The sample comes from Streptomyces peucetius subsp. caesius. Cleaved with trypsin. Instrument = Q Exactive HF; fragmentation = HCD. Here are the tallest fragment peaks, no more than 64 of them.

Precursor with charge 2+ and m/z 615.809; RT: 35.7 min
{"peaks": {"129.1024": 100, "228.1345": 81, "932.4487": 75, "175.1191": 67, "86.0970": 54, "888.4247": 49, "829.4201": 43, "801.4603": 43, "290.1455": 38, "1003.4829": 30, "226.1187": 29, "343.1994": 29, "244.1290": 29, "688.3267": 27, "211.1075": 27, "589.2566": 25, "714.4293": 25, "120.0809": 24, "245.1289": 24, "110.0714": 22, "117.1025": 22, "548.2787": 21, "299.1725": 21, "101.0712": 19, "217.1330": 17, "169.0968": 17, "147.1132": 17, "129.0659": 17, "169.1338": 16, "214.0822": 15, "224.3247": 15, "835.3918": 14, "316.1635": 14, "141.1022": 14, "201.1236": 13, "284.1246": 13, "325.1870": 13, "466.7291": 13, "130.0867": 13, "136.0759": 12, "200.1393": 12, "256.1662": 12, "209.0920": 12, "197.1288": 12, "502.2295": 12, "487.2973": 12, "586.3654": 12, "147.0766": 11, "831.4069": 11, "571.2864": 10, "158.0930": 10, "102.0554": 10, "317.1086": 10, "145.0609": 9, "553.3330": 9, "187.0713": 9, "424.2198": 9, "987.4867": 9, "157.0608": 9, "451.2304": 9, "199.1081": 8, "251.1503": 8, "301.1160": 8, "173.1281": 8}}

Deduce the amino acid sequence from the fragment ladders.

The neutral mass of the precursor (m/z 615.809, 2+) is 1229.603 Da.

For the y series, read from the C-terminus and start from water plus a proton (19.018):
y1 175.1191: +156.1013 = R
y2 290.1455: +115.0264 = D
y4 502.2295: +212.0840 = a gap, perhaps D + P
y5 589.2566: +87.0271 = S
y6 688.3267: +99.0701 = V
y7 835.3918: +147.0651 = F
y8 932.4487: +97.0569 = P
y9 1003.4829: +71.0342 = A
What is left from the last y ion to MH+: 227.13 = a gap, perhaps A + R, or L/I + N, or Q + V

With a proton (1.007) as the starting point, the b ladder from the N-terminus reads:
b2 228.1345: +227.1272 = a gap, perhaps A + R, or L/I + N, or Q + V
b3 299.1725: +71.0380 = A

Combined: [227.1272 Da]APFVS[212.0840 Da]DR. These steps give only the mass of each gap.

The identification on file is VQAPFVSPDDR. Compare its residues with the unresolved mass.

Gap 227.1272 -> VQ (227.127)
Gap 212.0840 -> PD (212.080)
Calculated mass 1229.604 Da; observed 1229.603 Da.

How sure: 99%
Peak identities: [(228.1345, "b2+"), (932.4487, "y8+"), (175.1191, "y1+"), (290.1455, "y2+"), (1003.4829, "y9+"), (688.3267, "y6+"), (211.1075, "b2-NH3+"), (589.2566, "y5+"), (120.0809, "immonium F"), (299.1725, "b3+"), (101.0712, "immonium Q"), (835.3918, "y7+"), (316.1635, "internal-APF"), (466.7291, "y8++"), (200.1393, "a2+"), (502.2295, "y4+"), (158.0930, "y1-NH3+")]